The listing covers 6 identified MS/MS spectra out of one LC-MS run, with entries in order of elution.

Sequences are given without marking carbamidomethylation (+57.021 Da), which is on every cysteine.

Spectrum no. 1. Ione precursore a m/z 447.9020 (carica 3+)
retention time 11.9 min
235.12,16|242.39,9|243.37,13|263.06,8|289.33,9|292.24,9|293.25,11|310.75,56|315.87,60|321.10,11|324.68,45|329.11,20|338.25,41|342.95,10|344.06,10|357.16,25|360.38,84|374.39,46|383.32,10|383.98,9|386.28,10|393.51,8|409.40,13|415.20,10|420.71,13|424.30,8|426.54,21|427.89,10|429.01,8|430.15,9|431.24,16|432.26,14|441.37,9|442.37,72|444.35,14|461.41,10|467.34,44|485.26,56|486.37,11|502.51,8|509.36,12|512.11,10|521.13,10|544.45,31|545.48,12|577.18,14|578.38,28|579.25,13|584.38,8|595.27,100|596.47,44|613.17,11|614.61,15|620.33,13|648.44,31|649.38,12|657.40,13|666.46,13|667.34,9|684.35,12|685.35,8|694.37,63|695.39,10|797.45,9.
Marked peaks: 338.25 is y2, 467.34 is y3, 595.27 is y4, 694.37 is y5, 357.16 is b3, 485.26 is b4, 243.37 is b4^2, 648.44 is b5, 324.68 is b5^2, 374.39 is b6^2, 315.87 is b5-H2O^2, 584.38 is b9^2 or y9-H2O^2, 486.37 is b4 iso1, 596.47 is y4 iso1, 649.38 is b5 iso1, 695.39 is y5 iso1
Candidates, best first:
1) RAEKYVQEYR	98%
Formula: C59H92N18O18
Error: +0.4 ppm
Matched intensity: 45%

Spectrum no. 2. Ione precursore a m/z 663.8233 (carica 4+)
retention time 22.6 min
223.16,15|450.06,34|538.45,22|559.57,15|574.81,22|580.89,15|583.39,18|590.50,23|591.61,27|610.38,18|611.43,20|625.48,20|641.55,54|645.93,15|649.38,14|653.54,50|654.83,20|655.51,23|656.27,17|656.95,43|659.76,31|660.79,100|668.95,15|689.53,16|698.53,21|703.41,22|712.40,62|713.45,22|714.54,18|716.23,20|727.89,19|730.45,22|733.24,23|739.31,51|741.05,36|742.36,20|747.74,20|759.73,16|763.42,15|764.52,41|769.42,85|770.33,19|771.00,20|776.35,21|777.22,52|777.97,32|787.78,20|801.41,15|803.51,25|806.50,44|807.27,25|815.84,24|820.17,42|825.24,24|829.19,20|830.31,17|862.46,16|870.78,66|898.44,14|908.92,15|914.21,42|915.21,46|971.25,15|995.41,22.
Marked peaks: 703.41 is y6, 995.41 is y8, 668.95 is y11^2, 733.24 is y12^2, 806.50 is y13^2, 870.78 is y14^2, 914.21 is y15^2, 971.25 is y16^2, 583.39 is b6, 712.40 is b7, 825.24 is b8, 716.23 is b13^2, 771.00 is b14-H2O^2, 713.45 is b7 iso1
Candidates, best first:
1) KGDQPGELSEFQNKVYEGSHQFK	98%
Formula: C117H174N32O39
Error: +0.9 ppm
Matched intensity: 23%

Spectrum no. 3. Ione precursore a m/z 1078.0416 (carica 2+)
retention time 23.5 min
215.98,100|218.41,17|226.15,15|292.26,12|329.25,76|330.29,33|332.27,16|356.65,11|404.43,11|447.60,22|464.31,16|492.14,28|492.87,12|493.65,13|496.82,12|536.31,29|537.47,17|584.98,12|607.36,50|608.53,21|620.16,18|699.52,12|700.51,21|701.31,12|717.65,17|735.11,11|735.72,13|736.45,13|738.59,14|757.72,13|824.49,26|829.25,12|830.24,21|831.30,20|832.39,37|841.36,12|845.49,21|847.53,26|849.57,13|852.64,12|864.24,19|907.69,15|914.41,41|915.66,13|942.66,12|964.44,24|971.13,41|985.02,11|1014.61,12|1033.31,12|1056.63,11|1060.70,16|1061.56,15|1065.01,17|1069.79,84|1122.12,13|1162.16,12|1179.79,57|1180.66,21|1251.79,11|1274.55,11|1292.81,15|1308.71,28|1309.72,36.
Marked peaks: 218.41 is y2, 332.27 is y3, 536.31 is y5, 607.36 is y6, 964.44 is y9, 1179.79 is y11, 1308.71 is y12, 832.39 is y15^2, 914.41 is y16^2, 215.98 is b2, 329.25 is b3, 492.14 is b4, 620.16 is b5, 847.53 is b7, 1292.81 is b11, 845.49 is y8-H2O, 1274.55 is b11-H2O, 464.31 is a4, 608.53 is y6 iso1, 1180.66 is y11 iso1
Candidates, best first:
1) TNLYQNLETNTQKAGFNAK	99%
Formula: C93H147N27O32
Error: -0.9 ppm
Matched intensity: 46%

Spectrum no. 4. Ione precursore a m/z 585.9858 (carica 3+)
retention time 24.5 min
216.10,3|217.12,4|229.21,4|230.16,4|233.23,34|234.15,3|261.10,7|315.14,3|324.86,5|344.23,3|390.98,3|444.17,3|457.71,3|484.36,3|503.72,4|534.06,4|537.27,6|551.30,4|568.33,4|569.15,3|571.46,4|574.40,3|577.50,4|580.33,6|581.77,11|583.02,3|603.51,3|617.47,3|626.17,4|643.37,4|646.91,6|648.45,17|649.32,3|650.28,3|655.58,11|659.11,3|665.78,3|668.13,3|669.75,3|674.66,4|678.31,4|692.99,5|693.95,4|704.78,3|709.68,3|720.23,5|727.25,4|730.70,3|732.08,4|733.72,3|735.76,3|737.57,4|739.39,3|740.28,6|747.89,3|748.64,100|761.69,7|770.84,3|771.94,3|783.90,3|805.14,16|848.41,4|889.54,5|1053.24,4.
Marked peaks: 551.30 is y4, 648.45 is y5, 889.54 is y7, 655.58 is y10^2, 748.64 is y12^2, 805.14 is y13^2, 261.10 is b2, 233.23 is a2, 649.32 is y5 iso1
Candidates, best first:
1) FIGEQEYKLPFKTR	98%
Formula: C83H126N20O22
Error: +0.0 ppm
Matched intensity: 48%

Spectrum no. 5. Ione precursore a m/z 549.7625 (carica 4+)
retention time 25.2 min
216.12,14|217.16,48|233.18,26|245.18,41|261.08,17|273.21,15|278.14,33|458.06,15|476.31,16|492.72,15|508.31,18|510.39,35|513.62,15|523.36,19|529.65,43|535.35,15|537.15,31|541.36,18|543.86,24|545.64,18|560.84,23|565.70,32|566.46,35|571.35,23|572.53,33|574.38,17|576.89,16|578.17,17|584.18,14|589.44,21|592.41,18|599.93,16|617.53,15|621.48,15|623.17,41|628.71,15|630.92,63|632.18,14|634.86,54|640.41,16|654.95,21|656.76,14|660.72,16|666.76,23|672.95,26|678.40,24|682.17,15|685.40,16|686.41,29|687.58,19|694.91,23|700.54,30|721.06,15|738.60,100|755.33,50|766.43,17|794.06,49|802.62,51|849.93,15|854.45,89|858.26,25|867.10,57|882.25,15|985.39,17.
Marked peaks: 508.31 is y4, 623.17 is y5, 510.39 is y8^2, 574.38 is y9^2, 630.92 is y10^2, 694.91 is y11^2, 738.60 is y12^2, 802.62 is y13^2, 867.10 is y14^2, 278.14 is b2, 589.44 is b9^2, 261.08 is b2-NH3
Candidates, best first:
1) YNWEQSQLQHMKDYVAR	99%
Formula: C97H142N28O29S
Error: -0.4 ppm
Matched intensity: 28%

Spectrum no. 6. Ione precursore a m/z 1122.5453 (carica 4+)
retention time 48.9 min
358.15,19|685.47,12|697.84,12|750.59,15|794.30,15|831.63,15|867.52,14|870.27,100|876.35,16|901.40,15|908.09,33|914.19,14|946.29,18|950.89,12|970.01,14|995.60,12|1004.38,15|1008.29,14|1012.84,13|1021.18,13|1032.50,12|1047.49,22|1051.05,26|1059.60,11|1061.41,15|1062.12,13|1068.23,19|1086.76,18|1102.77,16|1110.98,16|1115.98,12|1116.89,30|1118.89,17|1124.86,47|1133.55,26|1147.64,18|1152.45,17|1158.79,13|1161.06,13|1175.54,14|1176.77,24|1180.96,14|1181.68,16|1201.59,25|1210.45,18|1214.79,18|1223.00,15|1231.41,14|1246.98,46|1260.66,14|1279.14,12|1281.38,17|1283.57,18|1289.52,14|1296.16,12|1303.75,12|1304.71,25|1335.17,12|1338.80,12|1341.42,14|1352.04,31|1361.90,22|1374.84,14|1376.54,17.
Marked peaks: 946.29 is y9, 1047.49 is y10, 1175.54 is y11, 1335.17 is y23^2, 1116.89 is y29^3, 358.15 is b3, 1124.86 is b21^2, 1246.98 is b23^2, 831.63 is b23^3, 870.27 is a8 or b24^3, 1068.23 is b20^2 or b10
Candidates, best first:
1) NKDPLNDTAVALLKHSTDNSLMLDIWQDYQTQEEAAEAAK	85%
2) another sequence or form	15%
Formula: C193H304N52O69S
Error: -1.7 ppm
Matched intensity: 29%

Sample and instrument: Source organism: Caenorhabditis elegans. Young adult worms homogenized in NP-40 lysis buffer, Benzonase-treated; insoluble pellet washed, amyloids recovered in water washes and salted out with 200 mM NaCl; trypsin and chymotrypsin digestion; Orbitrap Fusion Lumos LC-MS/MS. Sample conditions: strain: N2; genotype: wild type; material: whole worms; time: young adult; extract: amyloid enrichment (water-recovered, NaCl-precipitated insoluble fraction). Protease for the digest: trypsin. MS/MS on Orbitrap Fusion Lumos, fragmentation by HCD. The fragment scans are low resolution (about ±0.5 m/z).